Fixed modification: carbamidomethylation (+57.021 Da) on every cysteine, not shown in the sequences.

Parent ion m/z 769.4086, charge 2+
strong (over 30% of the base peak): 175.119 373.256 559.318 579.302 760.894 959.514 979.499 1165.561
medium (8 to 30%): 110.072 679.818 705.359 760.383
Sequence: RVHADALTDADVVR
Match probability: 90%
PTMs: none
Molecular formula: C64H108N22O22
Share of listed intensity explained: 91%
Bonds covered: 4 of 13
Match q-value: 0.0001
Source protein: Shikimate kinase (MXAN_2219, Q1DA83)
Protein positions: 126-139
Taxon: Myxococcus xanthus
Assigned peaks: 110.072 imm. H, 175.119 y1, 373.256 y3, 559.318 y5, 579.302 b5, 760.894 precursor-NH3^2+, 959.514 y9, 979.499 b9, 1165.561 b11

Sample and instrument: Sample from Myxococcus xanthus DK 1622. The sample: strain: DK1622 derivative. The proteins underwent trypsin digestion. Instrument for these spectra: Q Exactive.